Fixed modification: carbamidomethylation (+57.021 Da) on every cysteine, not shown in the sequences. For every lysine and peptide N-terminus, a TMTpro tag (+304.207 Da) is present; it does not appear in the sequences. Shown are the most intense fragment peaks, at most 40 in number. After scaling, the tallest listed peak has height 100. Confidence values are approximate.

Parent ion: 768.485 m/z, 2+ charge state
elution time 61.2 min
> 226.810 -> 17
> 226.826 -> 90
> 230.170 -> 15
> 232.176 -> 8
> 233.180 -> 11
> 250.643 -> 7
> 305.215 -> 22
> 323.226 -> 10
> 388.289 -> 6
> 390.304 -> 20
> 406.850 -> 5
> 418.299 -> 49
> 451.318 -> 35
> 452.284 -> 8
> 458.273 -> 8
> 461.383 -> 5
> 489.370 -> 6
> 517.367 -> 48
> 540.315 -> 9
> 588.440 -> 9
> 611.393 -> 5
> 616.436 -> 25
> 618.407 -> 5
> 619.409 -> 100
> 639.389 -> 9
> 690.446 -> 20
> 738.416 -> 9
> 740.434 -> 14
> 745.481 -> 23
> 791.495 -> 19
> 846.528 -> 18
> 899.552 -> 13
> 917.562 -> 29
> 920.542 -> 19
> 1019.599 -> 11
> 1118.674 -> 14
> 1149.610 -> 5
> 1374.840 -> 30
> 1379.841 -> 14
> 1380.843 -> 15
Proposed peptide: LVVETAPAK
Assignment confidence: confident
Modifications: only the fixed ones
Formula: C58[13C]14H124N12[15N]4O19
Theoretical neutral mass: 1534.9580 Da
Matched intensity: 61%
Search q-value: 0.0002
Order not fixed by the main ion series: P7-A8
Peak labels:
| m/z | ion |
|---|---|
| 305.215 | cleaved tag |
| 390.304 | a1 |
| 418.299 | b1 |
| 451.318 | y1 |
| 489.370 | a2 |
| 517.367 | b2 |
| 588.440 | a3 |
| 616.436 | b3 |
| 619.409 | y3 |
| 690.446 | y4 |
| 745.481 | b4 |
| 791.495 | y5 |
| 846.528 | b5 |
| 899.552 | b6-H2O |
| 917.562 | b6 |
| 920.542 | y6 |
| 1019.599 | y7 |
| 1118.674 | y8 |

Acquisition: The sample was sourced from Bdellovibrio bacteriovorus HD100. Conditions of this sample: strain: HD100 and K-12 MG1655; material: cell pellet; genotype: wild type; medium: Ca/HEPES buffer. The enzyme used for digestion was trypsin. Source instrument: Orbitrap Fusion Lumos.